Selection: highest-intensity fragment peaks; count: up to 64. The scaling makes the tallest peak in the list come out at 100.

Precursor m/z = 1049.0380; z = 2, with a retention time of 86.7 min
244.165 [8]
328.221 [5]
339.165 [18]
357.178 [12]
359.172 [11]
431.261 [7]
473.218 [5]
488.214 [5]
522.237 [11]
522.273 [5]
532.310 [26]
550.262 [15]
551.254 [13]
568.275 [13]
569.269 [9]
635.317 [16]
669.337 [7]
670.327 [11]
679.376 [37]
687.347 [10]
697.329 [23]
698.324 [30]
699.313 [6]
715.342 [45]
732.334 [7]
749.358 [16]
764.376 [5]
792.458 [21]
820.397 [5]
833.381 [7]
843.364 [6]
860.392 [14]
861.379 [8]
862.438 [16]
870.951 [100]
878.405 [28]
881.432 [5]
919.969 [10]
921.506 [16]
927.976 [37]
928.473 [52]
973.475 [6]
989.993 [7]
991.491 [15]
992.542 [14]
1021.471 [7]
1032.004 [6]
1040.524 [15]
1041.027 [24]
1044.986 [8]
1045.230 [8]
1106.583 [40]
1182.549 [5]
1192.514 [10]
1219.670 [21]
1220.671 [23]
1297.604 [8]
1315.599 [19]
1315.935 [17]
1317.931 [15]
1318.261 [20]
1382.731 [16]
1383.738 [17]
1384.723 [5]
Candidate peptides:
  EINPNFYINAELFTGNIK, confident, 99%
Formula: C97H145N23O29
Cleavages seen: 12 of 17
Observed mass: 2096.061 Da
Matched peaks: b3-H2O (339.165), b3 (357.178), int. PNF (359.172), y4 (431.261), int. NPNF (473.218), int. PNFY (522.237), y5 (532.310), b5-H2O (550.262), b5 (568.275), int. PNFYI (635.317), y6 (679.376), a6 (687.347), b6-H2O (697.329), b6 (715.342), int. PNFYIN (749.358), y7 (792.458), b7-H2O (860.392), b7-NH3 (861.379), y15-NH3^2+ (862.438), y15^2+ (870.951), b7 (878.405), y8 (921.506), y16^2+ (927.976), y16^2+ iso1 (928.473), b8-H2O (973.475), b8 (991.491), y9 (992.542), precursor-NH3^2+ (1040.524), precursor-NH3^2+ iso1 (1041.027), y10 (1106.583), y11 (1219.670), y11 iso1 (1220.671), y12 (1382.731), y12 iso1 (1383.738)

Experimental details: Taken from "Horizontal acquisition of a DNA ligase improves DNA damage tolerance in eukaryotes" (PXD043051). The sample derives from Adineta vaga. Sample details: material: whole animal soluble protein extract. The peptides come from proteins digested with trypsin. Instrument: timsTOF Pro.